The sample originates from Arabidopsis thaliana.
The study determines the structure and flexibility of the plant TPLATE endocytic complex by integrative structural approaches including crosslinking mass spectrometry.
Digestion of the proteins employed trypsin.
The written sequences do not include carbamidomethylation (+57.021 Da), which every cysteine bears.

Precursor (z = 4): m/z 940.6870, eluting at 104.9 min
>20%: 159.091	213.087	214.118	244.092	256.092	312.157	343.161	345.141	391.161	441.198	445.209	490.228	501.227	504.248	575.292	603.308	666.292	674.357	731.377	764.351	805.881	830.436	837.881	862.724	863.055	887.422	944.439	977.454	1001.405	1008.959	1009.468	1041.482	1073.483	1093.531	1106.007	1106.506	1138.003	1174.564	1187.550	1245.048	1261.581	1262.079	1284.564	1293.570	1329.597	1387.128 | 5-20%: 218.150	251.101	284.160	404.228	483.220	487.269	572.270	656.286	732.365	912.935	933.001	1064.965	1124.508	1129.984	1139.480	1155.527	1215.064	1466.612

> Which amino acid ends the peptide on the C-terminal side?
It is lysine (K).

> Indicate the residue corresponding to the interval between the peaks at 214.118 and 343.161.
Gap 129.043: glutamate (E), residue mass 129.043.

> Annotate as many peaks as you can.
218.150 -> y2+, 404.228 -> y3+, 666.292 -> y5+, 391.161 -> y6++, 1001.405 -> y8+, 1284.564 -> y11+, 764.351 -> y13++, 837.881 -> y14++, 887.422 -> y15++, 944.439 -> y16++, 1008.959 -> y17++, 1073.483 -> y18++, 1138.003 -> y19++, 1187.550 -> y20++, 1245.048 -> y21++, 1293.570 -> y22++, 862.724 -> y22+++, 214.118 -> b2+, 343.161 -> b3+, 490.228 -> b4+, 603.308 -> b5+, 674.357 -> b6+, 731.377 -> b7+, 830.436 -> b8+, 1174.564 -> b12+, 487.269 -> y4-CH4SO+, 805.881 -> y14-CH4SO++, 1041.482 -> y18-CH4SO++, 1064.965 -> y18-NH3++, 1106.007 -> y19-CH4SO++, 1261.581 -> y22-CH4SO++, 213.087 -> internal PD, 244.092 -> internal NE, 284.160 -> internal PSV, 312.157 -> internal PDV, 345.141 -> internal GTDA, 441.198 -> internal PDVE, 504.248 -> internal NEFI, 159.091 -> immonium W, 863.055 -> y22+++ isotope, 1009.468 -> y17++ isotope, 1106.506 -> y19-CH4SO++ isotope, 1262.079 -> y22-CH4SO++ isotope

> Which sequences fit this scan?
1. VNEFIAGVGTDAPDVEEENVFSRPSVGYDDM[Oxidation]WAK (almost certain, 99%)